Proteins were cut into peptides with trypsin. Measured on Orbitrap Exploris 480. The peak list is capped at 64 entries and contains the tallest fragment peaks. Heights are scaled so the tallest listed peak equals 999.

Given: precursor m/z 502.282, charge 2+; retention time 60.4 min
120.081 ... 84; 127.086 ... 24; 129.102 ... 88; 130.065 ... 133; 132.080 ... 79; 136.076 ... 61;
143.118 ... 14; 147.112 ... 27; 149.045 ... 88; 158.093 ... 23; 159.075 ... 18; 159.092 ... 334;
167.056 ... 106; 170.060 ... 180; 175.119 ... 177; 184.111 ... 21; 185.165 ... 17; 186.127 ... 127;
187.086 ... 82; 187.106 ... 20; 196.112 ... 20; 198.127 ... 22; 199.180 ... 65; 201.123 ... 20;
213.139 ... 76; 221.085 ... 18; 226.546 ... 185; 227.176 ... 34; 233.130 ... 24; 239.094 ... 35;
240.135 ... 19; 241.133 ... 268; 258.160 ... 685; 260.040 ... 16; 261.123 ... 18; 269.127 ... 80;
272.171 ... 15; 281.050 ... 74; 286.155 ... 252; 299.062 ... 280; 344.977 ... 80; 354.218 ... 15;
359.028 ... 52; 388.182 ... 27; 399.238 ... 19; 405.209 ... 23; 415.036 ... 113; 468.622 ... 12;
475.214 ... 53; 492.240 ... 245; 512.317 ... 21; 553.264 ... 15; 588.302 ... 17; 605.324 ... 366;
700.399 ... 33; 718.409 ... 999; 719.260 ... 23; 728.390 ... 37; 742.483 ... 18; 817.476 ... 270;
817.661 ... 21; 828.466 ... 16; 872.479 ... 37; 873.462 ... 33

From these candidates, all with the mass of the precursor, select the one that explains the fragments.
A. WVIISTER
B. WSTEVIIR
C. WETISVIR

A, WVIISTER. Matches (b and y ions) = 10 for A, 2 for B and 2 for C.

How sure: secure, 99%
Labelled peaks: 158.09 = y1-NH3, 159.09 = imm. W, 175.12 = y1, 199.18 = internal II-CO, 201.12 = internal IS, 227.18 = internal II, 258.16 = a2, 286.16 = b2, 388.18 = y3-NH3, 399.24 = b3, 405.21 = y3, 475.21 = y4-NH3, 492.24 = y4, 512.32 = b4, 588.30 = y5-NH3, 605.32 = y5, 700.40 = b6, 718.41 = y6, 817.48 = y7